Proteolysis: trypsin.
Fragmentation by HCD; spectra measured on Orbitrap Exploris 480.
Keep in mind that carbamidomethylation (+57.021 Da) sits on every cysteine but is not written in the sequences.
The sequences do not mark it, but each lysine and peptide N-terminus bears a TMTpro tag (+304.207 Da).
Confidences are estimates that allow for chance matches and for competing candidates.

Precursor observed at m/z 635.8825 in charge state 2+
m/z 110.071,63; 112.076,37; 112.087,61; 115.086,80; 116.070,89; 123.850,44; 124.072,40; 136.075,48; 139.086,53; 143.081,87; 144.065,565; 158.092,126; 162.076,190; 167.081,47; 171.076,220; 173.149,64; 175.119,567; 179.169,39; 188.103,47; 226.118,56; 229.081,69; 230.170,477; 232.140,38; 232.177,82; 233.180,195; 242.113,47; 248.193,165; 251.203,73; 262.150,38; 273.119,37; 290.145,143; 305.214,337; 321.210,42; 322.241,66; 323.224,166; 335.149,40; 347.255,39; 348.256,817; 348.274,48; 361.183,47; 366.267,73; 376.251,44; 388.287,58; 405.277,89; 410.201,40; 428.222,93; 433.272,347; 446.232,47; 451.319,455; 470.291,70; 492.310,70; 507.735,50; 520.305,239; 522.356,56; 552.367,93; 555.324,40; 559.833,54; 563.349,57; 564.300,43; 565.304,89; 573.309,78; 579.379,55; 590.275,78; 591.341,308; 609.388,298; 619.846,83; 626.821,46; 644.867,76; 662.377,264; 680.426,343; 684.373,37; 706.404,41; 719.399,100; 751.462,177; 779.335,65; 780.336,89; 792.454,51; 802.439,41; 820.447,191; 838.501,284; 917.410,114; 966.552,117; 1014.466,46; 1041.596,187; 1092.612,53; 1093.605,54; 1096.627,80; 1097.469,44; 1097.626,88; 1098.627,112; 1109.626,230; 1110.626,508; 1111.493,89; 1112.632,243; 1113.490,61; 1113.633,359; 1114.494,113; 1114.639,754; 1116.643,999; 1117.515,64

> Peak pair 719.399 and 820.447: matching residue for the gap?
The distance between the peaks is 101.048, which fits the residue mass of threonine (T), 101.048.

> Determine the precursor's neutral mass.
Computed: 1269.750 Da. Method: (m/z − 1.00728) × 2.

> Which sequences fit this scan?
QSAAGTK
Match confidence: 99%

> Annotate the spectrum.
451.32 (y1+ +K), 552.37 (y2+ +T), 609.39 (y3+ +G), 680.43 (y4+ +A), 751.46 (y5+ +A), 838.50 (y6+ +S), 433.27 (b1+ +Q), 520.31 (b2+ +S), 591.34 (b3+ +A), 662.38 (b4+ +A), 719.40 (b5+ +G), 820.45 (b6+ +T), 802.44 (b6-H2O+), 405.28 (a1+), 492.31 (a2+), 563.35 (a3+), 792.45 (a6+), 305.21 (intact tag)